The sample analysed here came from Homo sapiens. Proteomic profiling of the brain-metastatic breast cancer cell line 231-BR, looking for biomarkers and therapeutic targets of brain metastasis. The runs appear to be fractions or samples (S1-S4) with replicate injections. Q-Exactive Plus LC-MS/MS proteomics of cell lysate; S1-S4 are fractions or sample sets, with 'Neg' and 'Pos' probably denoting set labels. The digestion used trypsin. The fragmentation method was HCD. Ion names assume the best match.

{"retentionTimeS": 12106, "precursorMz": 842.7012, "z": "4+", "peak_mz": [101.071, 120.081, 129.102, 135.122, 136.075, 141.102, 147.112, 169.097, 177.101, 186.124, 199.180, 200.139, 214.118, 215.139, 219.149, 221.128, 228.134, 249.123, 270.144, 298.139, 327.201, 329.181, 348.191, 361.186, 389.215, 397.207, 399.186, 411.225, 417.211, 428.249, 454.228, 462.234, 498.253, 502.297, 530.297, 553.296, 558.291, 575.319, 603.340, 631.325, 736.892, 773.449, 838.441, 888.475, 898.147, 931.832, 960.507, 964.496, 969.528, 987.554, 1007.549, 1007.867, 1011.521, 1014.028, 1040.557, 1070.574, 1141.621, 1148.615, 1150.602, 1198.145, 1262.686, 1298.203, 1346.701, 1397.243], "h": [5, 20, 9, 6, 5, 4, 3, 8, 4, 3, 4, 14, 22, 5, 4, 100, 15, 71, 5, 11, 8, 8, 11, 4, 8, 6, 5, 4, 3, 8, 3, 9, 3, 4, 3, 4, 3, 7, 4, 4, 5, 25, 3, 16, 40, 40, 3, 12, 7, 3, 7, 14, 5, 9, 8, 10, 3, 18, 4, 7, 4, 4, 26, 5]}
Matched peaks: 221.128 = a2+ | 249.123 = b2+ | 898.147 = y26+++ | 931.832 = y27+++ | 1346.701 = y26++ | 773.449 = y8+ | 214.118 = VN internal | 120.081 = imm F | 1148.615 = y22++ | 888.475 = y9+ | 228.134 = NI internal | 200.139 = NI-CO internal | 964.496 = y18++ | 348.191 = b3+ | 298.139 = PAE internal | 1070.574 = y20++ | 129.102 = y1-H2O+ | 462.234 = b4+ | 1014.028 = y19++ | 329.181 = NIT internal | 169.097 = PA internal | 428.249 = VNIT internal | 389.215 = y4+ | 1040.557 = y30+++ | 327.201 = VNI internal | 575.319 = b5+ | 969.528 = y28+++ | 1007.549 = y29+++ | 1198.145 = y23++ | 397.207 = PAEV internal | 399.186 = TPAE internal | 1397.243 = y27++ | 136.075 = imm Y | 101.071 = imm Q | 270.144 = TPA internal | 215.139 = IT internal | 603.340 = y6+ | 1262.686 = y24++ | 1150.602 = y11+ | 361.186 = FVN internal | 1298.203 = y25++ | 502.297 = y5+ | 141.102 = PA-CO internal | 553.296 = PAEVGV internal | 186.124 = GK internal | 147.112 = y1+ | 454.228 = PAEVG internal | 987.554 = y10+ | 838.441 = p-NH3++++ | 558.291 = b5-NH3+
Proposed peptide: TFVNITPAEVGVLVGKDRSSFYVN[Deamidated]GLTLGGQK, probability 99%
Modified residues: deamidation on N24
Calculated mass: 3366.7824 Da
Explained intensity: 91%
Bond coverage: 20 of 31
Taxon: Homo sapiens
Precursor neutral mass: 3366.776 Da
Stretches of unproven order: T1-F2, G11-V12, G15-F21, G25-L26, G29-Q31